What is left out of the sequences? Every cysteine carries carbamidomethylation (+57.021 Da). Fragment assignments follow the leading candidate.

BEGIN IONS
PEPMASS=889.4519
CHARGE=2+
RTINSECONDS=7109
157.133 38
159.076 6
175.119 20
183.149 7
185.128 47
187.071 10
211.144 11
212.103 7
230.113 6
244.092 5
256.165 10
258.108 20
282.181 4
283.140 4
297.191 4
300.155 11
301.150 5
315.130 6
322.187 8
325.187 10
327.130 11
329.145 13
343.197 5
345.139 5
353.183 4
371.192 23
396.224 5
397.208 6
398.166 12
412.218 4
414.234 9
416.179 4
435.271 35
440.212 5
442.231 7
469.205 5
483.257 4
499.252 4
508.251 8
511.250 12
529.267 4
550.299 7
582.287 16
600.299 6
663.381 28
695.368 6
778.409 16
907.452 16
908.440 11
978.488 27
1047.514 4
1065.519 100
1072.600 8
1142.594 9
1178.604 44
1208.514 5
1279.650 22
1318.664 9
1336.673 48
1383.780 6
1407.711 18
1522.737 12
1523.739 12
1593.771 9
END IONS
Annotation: y1 +R = 175.119, y2 +F = 322.187, y3 +L = 435.271, y4 +D = 550.299, y5 +L = 663.381, y6 +D = 778.409, y7 +E = 907.452, y8 +A = 978.488, y9 +S = 1065.519, y10 +I = 1178.604, y11 +T = 1279.650, y12 +G = 1336.673, y13 +A = 1407.711, y14 +D = 1522.737, y15 +A = 1593.771, b2 +AL = 185.128, b3 +A = 256.165, b4 +D = 371.192, b5 +A = 442.231, b6 +G = 499.252, b7 +T = 600.299, y9-H2O = 1047.514, y12-H2O = 1318.664, b4-H2O = 353.183, b7-H2O = 582.287, b8-H2O = 695.368, a2 = 157.133, a4 = 343.197, a5 = 414.234, internal GT = 159.076, internal AD = 187.071, internal AGT-H2O = 212.103, internal AGT = 230.113, internal DAG = 244.092, internal ADA = 258.108, internal LAD = 300.155, internal ADAG = 315.130, internal DAGT = 345.139, y14 M+1 = 1523.739
Hits:
- ALADAGTISAEDLDLFR [almost certain, 99%]
Modified residues: none | Calculated mass: 1776.8894 Da | Error: -0.1 ppm | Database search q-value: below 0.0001 | Protein match: AMP nucleosidase (SPO3342, Q5LN70) | Position in protein: 248-264 | Organism: Ruegeria pomeroyi

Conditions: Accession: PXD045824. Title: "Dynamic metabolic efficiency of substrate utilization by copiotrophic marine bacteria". The study covers Alteromonas macleodii and Ruegeria pomeroyi DSS-3. Sample conditions: strain: DSS-3; material: cells; medium: acetate. The digestion used trypsin. Which instrument? Orbitrap Fusion.